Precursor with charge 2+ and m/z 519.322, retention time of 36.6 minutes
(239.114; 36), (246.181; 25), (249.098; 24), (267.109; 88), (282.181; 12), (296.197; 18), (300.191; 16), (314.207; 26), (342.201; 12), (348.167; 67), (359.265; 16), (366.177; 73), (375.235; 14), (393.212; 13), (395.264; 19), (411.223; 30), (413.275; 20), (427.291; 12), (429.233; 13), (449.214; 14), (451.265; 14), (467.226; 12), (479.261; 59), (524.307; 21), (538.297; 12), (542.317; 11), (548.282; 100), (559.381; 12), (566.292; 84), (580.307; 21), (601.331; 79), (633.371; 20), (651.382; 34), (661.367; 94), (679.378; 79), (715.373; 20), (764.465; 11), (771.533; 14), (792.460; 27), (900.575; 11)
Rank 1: HEVLSLLVK (near certain)
Mods: none
Molecular formula: C48H84N12O13
Calculated monoisotopic mass: 1036.6281 Da
Explained intensity: 79%
Bond coverage: 7 of 8
Stretches of unproven order: V8-K9
Peaks accounted for:
* 246.181 = y2
* 359.265 = y3
* 559.381 = y5
* 771.533 = y7
* 900.575 = y8
* 267.109 = b2
* 366.177 = b3
* 479.261 = b4
* 566.292 = b5
* 679.378 = b6
* 792.460 = b7
* 249.098 = b2-H2O
* 348.167 = b3-H2O
* 548.282 = b5-H2O
* 661.367 = b6-H2O
* 239.114 = a2
* 451.265 = a4
* 538.297 = a5
* 651.382 = a6
* 764.465 = a7
* 282.181 = VLS-H2O internal
* 296.197 = LSL-H2O internal
* 300.191 = VLS internal
* 314.207 = LSL internal
* 342.201 = EVL internal
* 413.275 = VLSL internal
* 427.291 = LSLL internal
* 429.233 = EVLS internal

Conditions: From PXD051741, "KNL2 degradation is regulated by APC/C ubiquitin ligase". The specimen is from Arabidopsis thaliana. The sample: extract: IgG bead affinity purification, in-gel tryptic digest. Protease used: trypsin. Mass spectrometer: maXis.